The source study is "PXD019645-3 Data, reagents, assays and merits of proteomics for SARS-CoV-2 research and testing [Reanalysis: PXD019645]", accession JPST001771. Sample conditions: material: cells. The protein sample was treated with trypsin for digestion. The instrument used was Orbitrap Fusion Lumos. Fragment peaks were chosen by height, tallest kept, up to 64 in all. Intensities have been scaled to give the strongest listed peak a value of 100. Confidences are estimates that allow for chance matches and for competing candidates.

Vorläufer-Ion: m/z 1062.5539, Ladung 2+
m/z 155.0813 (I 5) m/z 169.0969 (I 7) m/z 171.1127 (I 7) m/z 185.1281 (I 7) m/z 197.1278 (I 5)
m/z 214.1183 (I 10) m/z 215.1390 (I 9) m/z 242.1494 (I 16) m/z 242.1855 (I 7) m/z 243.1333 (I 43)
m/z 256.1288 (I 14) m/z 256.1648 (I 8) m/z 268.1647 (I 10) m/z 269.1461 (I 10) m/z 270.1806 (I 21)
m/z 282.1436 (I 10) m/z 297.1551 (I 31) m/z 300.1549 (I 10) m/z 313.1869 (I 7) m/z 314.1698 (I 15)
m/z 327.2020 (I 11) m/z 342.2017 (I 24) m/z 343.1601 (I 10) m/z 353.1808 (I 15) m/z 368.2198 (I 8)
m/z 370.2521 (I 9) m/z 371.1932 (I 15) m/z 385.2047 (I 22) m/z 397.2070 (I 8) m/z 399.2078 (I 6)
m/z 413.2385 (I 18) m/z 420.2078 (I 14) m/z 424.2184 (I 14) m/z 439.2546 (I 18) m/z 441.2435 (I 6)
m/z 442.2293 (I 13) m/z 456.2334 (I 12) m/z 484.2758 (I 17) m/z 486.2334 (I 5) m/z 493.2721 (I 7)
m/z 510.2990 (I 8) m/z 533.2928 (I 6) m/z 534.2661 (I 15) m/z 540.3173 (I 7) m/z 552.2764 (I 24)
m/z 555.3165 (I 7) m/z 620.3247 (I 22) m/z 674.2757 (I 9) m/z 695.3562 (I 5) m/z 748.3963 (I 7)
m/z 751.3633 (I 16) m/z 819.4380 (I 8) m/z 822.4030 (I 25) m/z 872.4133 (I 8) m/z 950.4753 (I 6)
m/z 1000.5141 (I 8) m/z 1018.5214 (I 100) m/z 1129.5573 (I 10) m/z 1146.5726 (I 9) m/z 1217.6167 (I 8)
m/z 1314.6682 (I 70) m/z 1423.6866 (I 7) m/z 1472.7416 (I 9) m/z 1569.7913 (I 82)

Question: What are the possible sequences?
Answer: LEVAAAPGTPAQPVAMSLSADK (very high, 99%)

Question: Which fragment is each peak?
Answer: 1018.5214 is y10 | 1569.7913 is y16 | 1314.6682 is y13 | 243.1333 is b2 | 297.1551 is int PAQ | 822.4030 is y8 | 342.2017 is b3 | 552.2764 is int PGTPAQ | 620.3247 is y6 | 413.2385 is b4 | 484.2758 is b5 | 242.1494 is int VAA | 751.3633 is y7 | 353.1808 is int PGTP | 371.1932 is int EVAA | 420.2078 is y4 | 256.1288 is int PGT | 424.2184 is int PGTPA | 1129.5573 is y11-NH3 | 300.1549 is int EVA | 214.1183 is int AAA | 268.1647 is int PVA | 282.1436 is int EVA-H2O | 215.1390 is a2 | 1146.5726 is y11 | 1472.7416 is y15 | 1217.6167 is y12 | 1000.5141 is y10-H2O | 171.1127 is int VA | 555.3165 is b6 | 493.2721 is int PAQPV | 313.1869 is int VAAA | 169.0969 is int AP | 533.2928 is y5 | 399.2078 is int PVAM | 155.0813 is int PG | 197.1278 is int PV | 486.2334 is int PVAMS

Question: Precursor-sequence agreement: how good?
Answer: Expected m/z 1062.5539; deviation 0.0 ppm.

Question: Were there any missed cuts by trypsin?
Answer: The peptide contains none.

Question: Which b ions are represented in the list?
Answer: b2, b3, b4, b5 and b6.

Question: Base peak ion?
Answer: Ion y10 is the peak at m/z 1018.5214: the last 10 residues (PVAMSLSADK), charge 1+.